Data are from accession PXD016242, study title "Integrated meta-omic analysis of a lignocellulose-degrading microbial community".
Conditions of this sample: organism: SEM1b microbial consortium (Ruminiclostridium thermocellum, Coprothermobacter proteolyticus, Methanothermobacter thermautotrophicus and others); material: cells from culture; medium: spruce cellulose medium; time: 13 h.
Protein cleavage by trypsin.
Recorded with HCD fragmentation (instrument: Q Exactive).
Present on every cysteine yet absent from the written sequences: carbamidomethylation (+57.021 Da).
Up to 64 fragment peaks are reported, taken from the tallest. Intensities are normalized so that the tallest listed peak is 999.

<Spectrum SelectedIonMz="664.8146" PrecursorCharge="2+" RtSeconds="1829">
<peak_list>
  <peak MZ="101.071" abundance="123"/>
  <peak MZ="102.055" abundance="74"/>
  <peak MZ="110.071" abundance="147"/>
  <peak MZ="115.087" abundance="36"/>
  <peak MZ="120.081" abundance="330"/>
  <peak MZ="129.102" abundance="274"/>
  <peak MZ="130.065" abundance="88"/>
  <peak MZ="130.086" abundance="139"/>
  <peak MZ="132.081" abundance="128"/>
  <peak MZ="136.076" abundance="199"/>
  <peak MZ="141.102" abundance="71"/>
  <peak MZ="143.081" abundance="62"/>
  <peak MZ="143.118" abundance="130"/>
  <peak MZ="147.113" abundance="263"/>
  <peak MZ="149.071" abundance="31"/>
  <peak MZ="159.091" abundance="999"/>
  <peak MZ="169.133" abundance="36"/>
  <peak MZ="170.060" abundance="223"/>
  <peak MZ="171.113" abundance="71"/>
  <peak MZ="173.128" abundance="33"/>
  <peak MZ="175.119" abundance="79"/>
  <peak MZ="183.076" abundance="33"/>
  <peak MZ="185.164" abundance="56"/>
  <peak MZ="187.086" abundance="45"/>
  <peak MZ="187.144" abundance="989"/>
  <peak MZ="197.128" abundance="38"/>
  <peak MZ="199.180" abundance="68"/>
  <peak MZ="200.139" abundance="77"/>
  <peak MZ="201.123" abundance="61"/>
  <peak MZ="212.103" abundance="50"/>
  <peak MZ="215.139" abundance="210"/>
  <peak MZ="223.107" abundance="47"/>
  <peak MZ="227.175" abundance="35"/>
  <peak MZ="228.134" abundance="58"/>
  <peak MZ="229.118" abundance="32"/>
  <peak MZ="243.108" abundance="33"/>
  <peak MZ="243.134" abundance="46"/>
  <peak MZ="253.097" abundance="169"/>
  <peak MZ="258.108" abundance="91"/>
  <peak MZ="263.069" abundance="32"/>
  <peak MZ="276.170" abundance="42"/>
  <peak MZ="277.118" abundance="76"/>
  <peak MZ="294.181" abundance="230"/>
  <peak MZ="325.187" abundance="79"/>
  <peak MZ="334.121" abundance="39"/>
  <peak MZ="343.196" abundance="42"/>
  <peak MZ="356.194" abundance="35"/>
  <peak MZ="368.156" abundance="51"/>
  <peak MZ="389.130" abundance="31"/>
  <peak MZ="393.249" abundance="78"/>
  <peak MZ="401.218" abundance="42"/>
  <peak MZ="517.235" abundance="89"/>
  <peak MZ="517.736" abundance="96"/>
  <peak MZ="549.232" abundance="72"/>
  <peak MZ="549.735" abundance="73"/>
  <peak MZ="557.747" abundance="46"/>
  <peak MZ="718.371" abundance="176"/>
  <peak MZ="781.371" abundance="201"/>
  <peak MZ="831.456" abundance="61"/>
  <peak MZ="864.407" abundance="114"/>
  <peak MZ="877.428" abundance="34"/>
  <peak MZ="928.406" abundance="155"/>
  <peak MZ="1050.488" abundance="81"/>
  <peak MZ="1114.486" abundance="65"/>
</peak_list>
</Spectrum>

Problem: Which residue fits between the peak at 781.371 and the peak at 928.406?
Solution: Difference 147.035, in line with methionine (M) with oxidation (residue mass 147.035).

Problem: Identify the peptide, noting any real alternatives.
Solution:
1) TLWM[+15.9949]DGSEVFK: 0.99

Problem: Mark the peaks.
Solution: immonium W = 159.091; a2 = 187.144; immonium F = 120.081; y1-H2O = 129.102; y1 = 147.113; y2 = 294.181; b2 = 215.139; y7 = 781.371; y8 = 928.406; y1-NH3 = 130.086; y8-CH4SO = 864.407; y9-CH4SO = 1050.488; y3 = 393.249; immonium E = 102.055; y9-NH3++ iso1 = 549.735; y9-NH3++ = 549.232; y9 = 1114.486; int(EV-CO) = 201.123; y9++ = 557.747; y2-H2O = 276.170; b3 = 401.218; int(WM[+15.9949]) = 334.121; b2-H2O = 197.128; int(M[+15.9949]D) = 263.069; int(EV) = 229.118; int(DGSE) = 389.130

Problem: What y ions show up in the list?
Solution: y1, y2, y3, y7, y8 and y9.